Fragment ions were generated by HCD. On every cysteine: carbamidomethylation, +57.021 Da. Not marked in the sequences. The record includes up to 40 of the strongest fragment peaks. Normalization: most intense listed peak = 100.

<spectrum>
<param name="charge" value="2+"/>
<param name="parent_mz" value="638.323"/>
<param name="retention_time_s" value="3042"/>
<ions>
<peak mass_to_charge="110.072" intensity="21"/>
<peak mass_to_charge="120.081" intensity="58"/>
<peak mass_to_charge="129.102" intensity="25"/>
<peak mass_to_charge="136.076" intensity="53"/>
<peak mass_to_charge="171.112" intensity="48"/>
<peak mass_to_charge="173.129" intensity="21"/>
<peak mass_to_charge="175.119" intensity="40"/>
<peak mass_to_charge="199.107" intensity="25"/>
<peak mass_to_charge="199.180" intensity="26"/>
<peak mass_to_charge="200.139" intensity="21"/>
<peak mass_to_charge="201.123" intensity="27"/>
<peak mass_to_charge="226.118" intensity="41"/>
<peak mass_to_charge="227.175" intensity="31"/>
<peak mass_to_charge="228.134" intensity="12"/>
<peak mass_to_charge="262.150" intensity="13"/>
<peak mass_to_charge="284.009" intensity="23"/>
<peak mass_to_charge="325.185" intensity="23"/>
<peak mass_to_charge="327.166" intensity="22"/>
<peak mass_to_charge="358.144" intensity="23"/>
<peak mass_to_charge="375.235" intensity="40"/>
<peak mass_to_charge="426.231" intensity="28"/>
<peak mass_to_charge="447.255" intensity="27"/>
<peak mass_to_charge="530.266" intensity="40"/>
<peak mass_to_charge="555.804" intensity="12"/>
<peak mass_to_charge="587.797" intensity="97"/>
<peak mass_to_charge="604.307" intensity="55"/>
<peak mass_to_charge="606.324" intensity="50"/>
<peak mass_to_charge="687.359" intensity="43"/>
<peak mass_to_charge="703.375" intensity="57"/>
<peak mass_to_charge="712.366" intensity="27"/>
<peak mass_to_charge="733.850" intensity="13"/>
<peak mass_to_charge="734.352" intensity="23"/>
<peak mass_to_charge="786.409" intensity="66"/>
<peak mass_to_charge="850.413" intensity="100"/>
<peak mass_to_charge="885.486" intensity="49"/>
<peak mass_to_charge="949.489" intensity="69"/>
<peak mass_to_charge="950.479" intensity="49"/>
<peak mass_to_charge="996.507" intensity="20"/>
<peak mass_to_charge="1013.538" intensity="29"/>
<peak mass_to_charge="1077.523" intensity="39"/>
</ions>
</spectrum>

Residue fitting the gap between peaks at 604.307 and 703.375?
Gap 99.068: valine (V), residue mass 99.068.

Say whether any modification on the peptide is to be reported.
Yes, record oxidation on M5.

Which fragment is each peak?
y1 +R = 175.119, y2 +S = 262.150, y3 +L = 375.235, y5 +ND = 604.307, y6 +V = 703.375, y7 +M[Oxidation] = 850.413, y8 +V = 949.489, y9 +Q = 1077.523, y10(2+) +P = 587.797, b2 +TP = 199.107, b3 +Q = 327.166, b4 +V = 426.231, y7-CH4SO = 786.409, y9-CH4SO = 1013.538, y9-H2O(2+) = 530.266, a2 = 171.112, prec-CH4SO(2+) = 606.324, int. LS-CO = 173.129, int. QV-CO = 200.139, int. LS = 201.123, int. PQ = 226.118, int. QV = 228.134, int. PQV = 325.185

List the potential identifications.
1. TPQVM[Oxidation]VNDLSR (prob. 0.99)